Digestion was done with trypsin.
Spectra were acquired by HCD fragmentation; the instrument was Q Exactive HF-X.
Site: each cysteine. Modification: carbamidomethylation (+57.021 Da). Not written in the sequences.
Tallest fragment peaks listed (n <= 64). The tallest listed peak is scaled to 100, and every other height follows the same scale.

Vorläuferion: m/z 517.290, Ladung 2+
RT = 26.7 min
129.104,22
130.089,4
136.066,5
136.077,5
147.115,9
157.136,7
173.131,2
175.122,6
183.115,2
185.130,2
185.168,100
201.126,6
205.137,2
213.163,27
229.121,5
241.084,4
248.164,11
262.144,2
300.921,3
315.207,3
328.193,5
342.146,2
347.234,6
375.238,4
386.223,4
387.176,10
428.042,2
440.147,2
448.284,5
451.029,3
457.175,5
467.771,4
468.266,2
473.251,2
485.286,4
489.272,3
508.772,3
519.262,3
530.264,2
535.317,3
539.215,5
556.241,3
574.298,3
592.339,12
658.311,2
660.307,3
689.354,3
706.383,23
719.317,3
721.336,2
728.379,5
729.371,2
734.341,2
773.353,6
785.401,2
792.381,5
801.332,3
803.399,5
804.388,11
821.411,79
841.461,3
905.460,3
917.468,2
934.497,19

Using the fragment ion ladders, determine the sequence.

A precursor at m/z 517.290 with charge 2+ means a neutral mass of 1032.565 Da.

The y series is read from the C-terminus and starts from water plus a proton (19.018):
y1 147.115: +128.097 = K
y2 248.164: +101.049 = T
y3 347.234: +99.070 = V
y4 448.284: +101.050 = T
y5 535.317: +87.033 = S
y6 592.339: +57.022 = G
y7 706.383: +114.044 = N
y8 821.411: +115.028 = D
y9 934.497: +113.086 = L/I
Interval from the last y ion to the full peptide (MH+): 99.08 = V

b fragments, read from the N-terminus, starting with one proton (1.007):
b2 213.163: +212.156 = a gap consistent with L/I + V
b3 328.193: +115.030 = D

The sequence assigned to this spectrum is VLDNGSTVTK, and its computed mass is 1032.545 Da. Caveat: nothing in these steps tells L from I.

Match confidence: confident
Identified fragments: 147.115: y1, 248.164: y2, 347.234: y3, 448.284: y4, 535.317: y5, 592.339: y6, 706.383: y7, 821.411: y8, 934.497: y9, 213.163: b2, 328.193: b3, 129.104: y1-H2O, 130.089: y1-NH3, 689.354: y7-NH3, 803.399: y8-H2O, 804.388: y8-NH3, 917.468: y9-NH3, 185.168: a2, 508.772: prec-NH3 2+, 173.131: int. TV-CO, 183.115: int. TV-H2O, 201.126: int. TV, 229.121: int. LD